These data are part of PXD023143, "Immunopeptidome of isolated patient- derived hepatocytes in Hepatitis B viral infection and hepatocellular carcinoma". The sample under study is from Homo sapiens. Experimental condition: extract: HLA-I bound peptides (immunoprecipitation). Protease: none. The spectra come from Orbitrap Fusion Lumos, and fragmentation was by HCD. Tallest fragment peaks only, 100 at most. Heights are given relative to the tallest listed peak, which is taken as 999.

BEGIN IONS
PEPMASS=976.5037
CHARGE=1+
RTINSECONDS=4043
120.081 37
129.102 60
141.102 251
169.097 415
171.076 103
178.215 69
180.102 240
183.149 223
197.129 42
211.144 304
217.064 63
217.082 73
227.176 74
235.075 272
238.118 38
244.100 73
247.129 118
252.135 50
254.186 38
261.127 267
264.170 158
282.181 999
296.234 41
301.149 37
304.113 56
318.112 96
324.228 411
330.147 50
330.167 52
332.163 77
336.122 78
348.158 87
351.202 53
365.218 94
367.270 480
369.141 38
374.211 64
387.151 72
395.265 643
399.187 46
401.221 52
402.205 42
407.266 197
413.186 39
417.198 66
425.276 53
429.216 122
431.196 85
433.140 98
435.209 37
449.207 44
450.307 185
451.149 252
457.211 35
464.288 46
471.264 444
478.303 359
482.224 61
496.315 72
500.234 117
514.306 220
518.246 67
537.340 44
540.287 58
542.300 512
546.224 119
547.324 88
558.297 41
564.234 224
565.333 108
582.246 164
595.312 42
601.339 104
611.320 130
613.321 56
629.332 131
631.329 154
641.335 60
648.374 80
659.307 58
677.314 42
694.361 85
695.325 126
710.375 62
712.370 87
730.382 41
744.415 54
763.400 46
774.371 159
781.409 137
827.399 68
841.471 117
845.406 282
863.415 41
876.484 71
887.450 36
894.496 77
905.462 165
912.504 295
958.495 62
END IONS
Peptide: APLLM[+15.9949]STDL - high
Chemical formula: C42H73N9O15S; Calculated mass: 975.4947 Da; Precursor error: +1.8 ppm; Bond coverage: 8 of 8; Protein: Alpha-N-acetylgalactosaminidase (NAGA, P17050); Protein positions: 278-286; Taxon: Homo sapiens; Residues the ladder does not order: none
Peak identities:
m/z 247.129: y2 +DL
m/z 435.209: y4 +ST
m/z 582.246: y5 +M[+15.9949]
m/z 695.325: y6 +L
m/z 905.462: y8 +PL
m/z 169.097: b2 +AP
m/z 282.181: b3 +L
m/z 395.265: b4 +L
m/z 542.300: b5 +M[+15.9949]
m/z 629.332: b6 +S
m/z 730.382: b7 +T
m/z 845.406: b8 +D
m/z 330.167: y3-H2O
m/z 417.198: y4-H2O
m/z 518.246: y5-CH4SO
m/z 564.234: y5-H2O
m/z 631.329: y6-CH4SO
m/z 677.314: y6-H2O
m/z 744.415: y7-CH4SO
m/z 841.471: y8-CH4SO
m/z 887.450: y8-H2O
m/z 478.303: b5-CH4SO
m/z 565.333: b6-CH4SO
m/z 611.320: b6-H2O
m/z 712.370: b7-H2O
m/z 781.409: b8-CH4SO
m/z 827.399: b8-H2O
m/z 141.102: a2
m/z 254.186: a3
m/z 367.270: a4
m/z 514.306: a5
m/z 601.339: a6
m/z 912.504: parent-CH4SO
m/z 958.495: parent-H2O
m/z 304.113: int STD
m/z 318.112: int M[+15.9949]ST-H2O
m/z 324.228: int PLL
m/z 330.147: int LM[+15.9949]S-H2O
m/z 336.122: int M[+15.9949]ST
m/z 348.158: int LM[+15.9949]S
m/z 374.211: int LLM[+15.9949]
m/z 449.207: int LM[+15.9949]ST
m/z 451.149: int M[+15.9949]STD
m/z 471.264: int PLLM[+15.9949]
m/z 558.297: int PLLM[+15.9949]S